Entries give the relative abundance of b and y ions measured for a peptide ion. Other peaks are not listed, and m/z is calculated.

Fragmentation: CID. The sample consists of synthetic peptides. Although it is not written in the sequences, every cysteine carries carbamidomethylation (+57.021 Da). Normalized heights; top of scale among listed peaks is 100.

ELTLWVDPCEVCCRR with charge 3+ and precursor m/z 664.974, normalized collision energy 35
-----
243.13=2 "b2"
246.13=1 "y3++"
326.14=6 "y4++"
331.22=1 "y2"
344.18=2 "b3"
440.20=3 "y6++"
457.27=2 "b4"
491.25=1 "y3"
520.22=1 "y7++"
568.74=15 "y8++"
626.26=33 "y9++"
643.34=5 "b5"
651.28=2 "y4"
675.79=86 "y10++"
742.41=1 "b6"
750.35=1 "y5"
768.83=100 "y11++"
825.37=14 "y12++"
857.44=2 "b7"
875.89=21 "y13++"
932.44=2 "y14++"
954.49=1 "b8"
1039.42=1 "y7"
1114.52=1 "b9"
1243.57=1 "b10"
-----

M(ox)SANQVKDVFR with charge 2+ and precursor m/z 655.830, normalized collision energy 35
-----
235.07=10 "b2"
306.11=9 "b3"
322.19=21 "y2"
332.69=1 "y5++"
382.23=1 "y6++"
388.19=1 "b7++"
420.15=7 "b4"
421.26=80 "y3"
445.71=2 "b8++"
446.26=2 "y7++"
495.24=2 "b9++"
503.28=16 "y8++"
536.28=62 "y4"
538.80=43 "y9++"
548.21=14 "b5"
568.77=2 "b10++"
582.31=18 "y10++"
647.28=100 "b6"
664.38=54 "y5"
763.45=48 "y6"
775.38=4 "b7"
890.40=43 "b8"
891.50=35 "y7"
989.47=14 "b9"
1005.55=38 "y8"
1076.58=11 "y9"
1136.54=7 "b10"
1163.62=5 "y10"
-----

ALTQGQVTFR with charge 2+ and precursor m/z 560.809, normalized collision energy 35
-----
175.12=2 "y1"
185.13=4 "b2"
286.18=8 "b3"
322.19=15 "y2"
414.23=5 "b4"
418.22=4 "y7++"
423.24=29 "y3"
468.75=100 "y8++"
471.26=4 "b5"
522.30=14 "y4"
525.29=2 "y9++"
599.31=5 "b6"
650.36=8 "y5"
698.38=15 "b7"
707.38=46 "y6"
799.43=9 "b8"
835.44=20 "y7"
936.49=18 "y8"
946.50=3 "b9"
-----

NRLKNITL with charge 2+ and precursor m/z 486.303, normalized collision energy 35
-----
233.15=41 "y2"
256.67=1 "b4++"
271.15=16 "b2"
313.69=7 "b5++"
346.23=8 "y3"
351.23=1 "y6++"
370.23=30 "b6++"
384.24=22 "b3"
420.76=100 "b7++"
460.28=9 "y4"
512.33=43 "b4"
588.37=5 "y5"
626.37=22 "b5"
701.46=8 "y6"
739.46=75 "b6"
840.51=8 "b7"
857.56=1 "y7"
-----

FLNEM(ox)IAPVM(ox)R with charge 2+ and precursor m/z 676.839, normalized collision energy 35
-----
261.16=2 "b2"
295.16=1 "y5++"
322.15=3 "y2"
375.20=3 "b3"
421.22=1 "y3"
425.22=1 "y7++"
504.25=6 "b4"
518.28=100 "y4"
546.76=10 "y9++"
589.31=37 "y5"
603.30=1 "y10++"
651.28=6 "b5"
702.40=12 "y6"
764.36=14 "b6"
835.40=43 "b7"
849.43=9 "y7"
932.45=1 "b8"
978.47=5 "y8"
1031.52=2 "b9"
1092.52=4 "y9"
1178.56=3 "b10"
-----

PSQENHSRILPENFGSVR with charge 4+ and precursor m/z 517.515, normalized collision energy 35
-----
175.12=3 "y1"
181.11=1 "y3++"
185.09=1 "b2"
209.62=1 "y4++"
274.19=7 "y2"
283.16=8 "y5++"
313.15=1 "b3"
340.18=6 "y6++"
347.15=2 "b6++"
350.51=2 "b9+++"
361.22=16 "y3"
388.20=10 "b10+++"
390.67=1 "b7++"
418.24=70 "y4"
420.55=5 "b11+++"
442.19=4 "b4"
453.23=8 "y8++"
458.92=2 "y12+++"
463.57=26 "b12+++"
468.72=6 "b8++"
501.58=39 "b13+++"
542.62=6 "y14+++"
550.61=19 "b14+++"
556.24=2 "b5"
565.31=21 "y5"
566.31=7 "y10++"
569.61=8 "b15+++"
581.80=20 "b10++"
598.62=15 "b16+++"
628.32=12 "y16+++"
630.33=4 "b11++"
631.65=6 "b17+++"
644.36=4 "y11++"
657.33=7 "y17+++"
679.35=12 "y6"
687.88=2 "y12++"
693.30=3 "b6"
694.85=36 "b12++"
751.87=100 "b13++"
756.41=1 "y13++"
780.33=1 "b7"
808.39=1 "y7"
813.43=1 "y14++"
825.41=3 "b14++"
853.92=1 "b15++"
877.95=1 "y15++"
905.45=1 "y8"
936.43=1 "b8"
941.98=1 "y16++"
1018.53=1 "y9"
1049.51=1 "b9"
1162.60=1 "b10"
-----

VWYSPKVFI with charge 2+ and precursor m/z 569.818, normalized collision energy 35
-----
279.17=10 "y2"
286.15=51 "b2"
302.20=1 "y5++"
378.24=1 "y3"
381.20=1 "b6++"
427.24=2 "y7++"
430.74=1 "b7++"
449.22=15 "b3"
504.27=20 "b8++"
506.33=3 "y4"
520.28=7 "y8++"
536.25=11 "b4"
603.39=14 "y5"
633.30=1 "b5"
690.42=26 "y6"
761.40=2 "b6"
853.48=100 "y7"
860.47=15 "b7"
1007.53=32 "b8"
1039.56=1 "y8"
-----

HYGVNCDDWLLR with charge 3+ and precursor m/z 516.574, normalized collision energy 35
-----
151.07=1 "b2++"
175.12=16 "y1"
179.58=1 "b3++"
201.15=12 "y3++"
229.11=6 "b4++"
286.13=10 "b5++"
288.20=33 "y2"
294.19=18 "y4++"
301.13=5 "b2"
351.70=3 "y5++"
358.15=6 "b3"
366.15=14 "b6++"
401.29=49 "y3"
409.21=9 "y6++"
423.66=14 "b7++"
457.22=21 "b4"
481.18=40 "b8++"
489.23=100 "y7++"
546.25=10 "y8++"
571.26=17 "b5"
574.22=37 "b9++"
587.37=20 "y4"
595.78=6 "y9++"
624.30=5 "y10++"
630.76=22 "b10++"
687.30=34 "b11++"
702.39=25 "y5"
731.29=6 "b6"
817.42=21 "y6"
846.32=5 "b7"
961.35=6 "b8"
977.45=1 "y7"
1147.43=1 "b9"
1190.56=1 "y9"
1260.51=1 "b10"
-----

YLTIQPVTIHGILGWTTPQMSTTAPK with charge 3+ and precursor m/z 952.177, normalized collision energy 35
-----
277.15=3 "b2"
315.20=3 "y3"
368.19=1 "y7++"
378.20=13 "b3"
416.25=2 "y4"
432.22=1 "y8++"
480.74=11 "y9++"
491.29=7 "b4"
517.30=4 "y5"
531.27=6 "y10++"
581.79=1 "y11++"
604.33=9 "y6"
612.34=2 "b11++"
619.34=23 "b5"
668.88=3 "b12++"
674.83=8 "y12++"
703.34=9 "y13++"
716.40=14 "b6"
735.37=8 "y7"
759.88=16 "y14++"
815.47=6 "b7"
816.43=4 "y15++"
844.94=3 "y16++"
846.98=16 "b15++"
863.43=5 "y8"
916.51=5 "b8"
960.48=100 "y9"
970.01=4 "y18++"
1029.60=2 "b9"
1060.58=3 "b19++"
1061.53=70 "y10"
1070.07=6 "y20++"
1126.10=2 "b20++"
1162.58=62 "y11"
1166.66=4 "b10"
1220.14=2 "b22++"
1223.68=1 "b11"
1336.76=11 "b12"
1348.66=15 "y12"
1354.71=2 "b25++"
1405.68=33 "y13"
1449.85=10 "b13"
1506.87=6 "b14"
1518.76=9 "y14"
1631.85=1 "y15"
1688.87=2 "y16"
1692.95=3 "b15"
1793.99=1 "b16"
1825.93=1 "y17"
1895.04=2 "b17"
-----

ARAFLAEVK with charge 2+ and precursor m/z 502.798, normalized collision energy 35
-----
147.11=3 "y1"
228.15=6 "b2"
246.18=31 "y2"
280.17=1 "b5++"
280.18=1 "y5++"
299.18=2 "b3"
315.69=1 "b6++"
353.71=1 "y6++"
375.22=1 "y3"
380.21=2 "b7++"
389.23=1 "y7++"
429.75=1 "b8++"
446.25=5 "b4"
446.26=5 "y4"
467.28=10 "y8++"
559.34=21 "b5"
559.34=21 "y5"
630.37=8 "b6"
706.41=45 "y6"
759.41=100 "b7"
777.45=5 "y7"
858.48=29 "b8"
933.55=1 "y8"
-----

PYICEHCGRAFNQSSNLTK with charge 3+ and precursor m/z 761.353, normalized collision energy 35
-----
248.16=3 "y2"
261.12=12 "b2"
281.66=1 "y5++"
325.18=1 "y6++"
361.24=2 "y3"
374.21=6 "b3"
389.21=10 "y7++"
400.67=1 "b6++"
446.23=2 "y8++"
475.29=5 "y4"
480.69=2 "b7++"
509.20=3 "b8++"
534.24=6 "b4"
555.28=3 "y10++"
562.32=7 "y5"
587.25=12 "b9++"
622.77=6 "b10++"
633.33=7 "y11++"
649.35=6 "y6"
661.84=14 "y12++"
663.28=10 "b5"
696.30=14 "b11++"
741.86=32 "y13++"
753.32=41 "b12++"
777.41=4 "y7"
800.34=13 "b6"
810.39=42 "y14++"
817.35=15 "b13++"
860.87=10 "b14++"
874.91=27 "y15++"
891.45=14 "y8"
904.39=8 "b15++"
954.93=100 "y16++"
960.37=8 "b7"
961.41=31 "b16++"
1017.95=36 "b17++"
1038.52=7 "y9"
1068.47=21 "b18++"
1093.00=19 "y18++"
1109.56=3 "y10"
1173.49=2 "b9"
1265.66=1 "y11"
1322.68=1 "y12"
1391.60=1 "b11"
1482.71=1 "y13"
1505.64=1 "b12"
-----

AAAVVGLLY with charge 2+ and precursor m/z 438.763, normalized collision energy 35
-----
143.08=1 "b2"
182.08=38 "y1"
214.12=10 "b3"
295.17=21 "y2"
313.19=48 "b4"
408.25=8 "y3"
412.26=49 "b5"
465.27=57 "y4"
469.28=5 "b6"
564.34=100 "y5"
582.36=23 "b7"
663.41=2 "y6"
695.45=59 "b8"
734.44=4 "y7"
-----

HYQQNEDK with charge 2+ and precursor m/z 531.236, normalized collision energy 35
-----
262.14=43 "y2"
301.13=56 "b2"
336.15=5 "b5++"
391.18=4 "y3"
400.67=3 "b6++"
458.18=5 "b7++"
505.23=25 "y4"
761.34=39 "y6"
800.33=100 "b6"
915.36=27 "b7"
924.41=56 "y7"
-----

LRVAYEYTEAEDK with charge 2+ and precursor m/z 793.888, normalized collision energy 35
-----
262.14=34 "y2"
270.19=7 "b2"
369.26=3 "b3"
391.18=10 "y3"
428.19=1 "y7++"
440.30=8 "b4"
448.24=2 "b7++"
462.22=47 "y4"
498.76=3 "b8++"
563.28=4 "b9++"
574.24=4 "y9++"
591.26=14 "y5"
598.80=3 "b10++"
603.36=17 "b5"
609.76=1 "y10++"
659.30=1 "y11++"
692.31=23 "y6"
720.84=4 "b12++"
732.40=56 "b6"
737.35=6 "y12++"
855.37=31 "y7"
895.47=38 "b7"
984.42=14 "y8"
996.51=27 "b8"
1125.56=92 "b9"
1147.48=14 "y9"
1196.59=42 "b10"
1218.52=12 "y10"
1317.58=21 "y11"
1325.64=100 "b11"
1440.66=64 "b12"
1473.69=1 "y12"
-----